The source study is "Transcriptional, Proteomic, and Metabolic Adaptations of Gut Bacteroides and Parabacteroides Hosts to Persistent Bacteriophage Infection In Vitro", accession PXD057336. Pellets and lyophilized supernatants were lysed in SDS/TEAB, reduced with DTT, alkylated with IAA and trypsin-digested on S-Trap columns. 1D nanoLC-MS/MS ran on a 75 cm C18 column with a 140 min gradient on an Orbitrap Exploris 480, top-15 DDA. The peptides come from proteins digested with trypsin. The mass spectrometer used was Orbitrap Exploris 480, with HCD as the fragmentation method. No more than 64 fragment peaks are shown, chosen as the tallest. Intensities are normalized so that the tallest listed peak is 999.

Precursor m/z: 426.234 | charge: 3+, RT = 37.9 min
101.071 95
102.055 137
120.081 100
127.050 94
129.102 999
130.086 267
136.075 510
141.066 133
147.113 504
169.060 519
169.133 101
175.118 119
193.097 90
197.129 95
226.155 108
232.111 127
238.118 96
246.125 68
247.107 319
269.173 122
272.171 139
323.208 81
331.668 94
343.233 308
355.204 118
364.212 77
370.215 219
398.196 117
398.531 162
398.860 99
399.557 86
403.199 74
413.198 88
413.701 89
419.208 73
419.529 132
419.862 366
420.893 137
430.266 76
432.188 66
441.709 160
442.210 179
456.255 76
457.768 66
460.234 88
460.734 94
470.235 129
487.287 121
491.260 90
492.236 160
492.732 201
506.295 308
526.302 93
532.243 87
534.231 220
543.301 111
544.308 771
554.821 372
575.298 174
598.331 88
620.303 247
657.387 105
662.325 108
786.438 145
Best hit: AN(-17.03)PPKEIGGSPVK - medium, 75%
Annotated peaks:
102.055 → imm. E
129.102 → y1-H2O
130.086 → y1-NH3
141.066 → a2
147.113 → y1
169.060 → b2
238.118 → a3
323.208 → internal PPK
343.233 → y3
370.215 → y11^3
430.266 → y4
457.768 → y9^2
487.287 → y5
491.260 → b5
506.295 → y10^2
526.302 → y6-H2O
544.308 → y6
554.821 → y11^2
620.303 → b6
657.387 → y7
786.438 → y8